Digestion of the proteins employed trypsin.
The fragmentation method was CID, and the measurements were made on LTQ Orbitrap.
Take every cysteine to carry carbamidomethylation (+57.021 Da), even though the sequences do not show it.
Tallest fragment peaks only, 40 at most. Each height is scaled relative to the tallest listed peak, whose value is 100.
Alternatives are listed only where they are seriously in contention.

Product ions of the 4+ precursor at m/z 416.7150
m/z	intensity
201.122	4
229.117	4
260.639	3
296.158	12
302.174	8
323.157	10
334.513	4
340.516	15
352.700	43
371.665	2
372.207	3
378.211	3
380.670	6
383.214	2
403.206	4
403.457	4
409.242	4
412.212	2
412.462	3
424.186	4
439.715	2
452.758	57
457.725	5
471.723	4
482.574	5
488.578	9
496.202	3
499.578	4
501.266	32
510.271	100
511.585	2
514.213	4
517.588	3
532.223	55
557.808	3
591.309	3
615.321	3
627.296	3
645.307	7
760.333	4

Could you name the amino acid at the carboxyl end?
Residue: arginine (R).

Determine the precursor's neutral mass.
In daltons, 1662.831, from (m/z − 1.00728) × 4.

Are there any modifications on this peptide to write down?
Yes. Reportable: deamidation on N7.

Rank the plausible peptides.
LSTDDLN[+0.9840]SLIAHAHR
Probability correct: 0.99

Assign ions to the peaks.
| m/z | ion |
|---|---|
| 510.27 | y9++ |
| 452.76 | y8++ |
| 532.22 | b5 |
| 352.70 | y6++ |
| 501.27 | y9-H2O++ |
| 340.52 | y9+++ |
| 296.16 | y5++ |
| 488.58 | y13+++ |
| 645.31 | b6 |
| 229.12 | int. DL |
| 760.33 | b7 |
| 201.12 | b2 |
| 409.24 | y7++ |
| 514.21 | b5-H2O |
| 517.59 | y14+++ |
| 615.32 | y11-H2O++ |
| 260.64 | y4++ |
| 412.46 | p-NH3++++ |
| 378.21 | y10+++ |
| 627.30 | b6-H2O |
| 557.81 | y10-H2O++ |
| 591.31 | y5 |
| 412.21 | p-H2O++++ |
| 383.21 | y3 |

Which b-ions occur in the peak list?
b2, b5, b6 and b7.

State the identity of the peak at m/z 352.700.
mz=352.700; ion=y6++; description=the last 6 residues (IAHAHR), charge 2+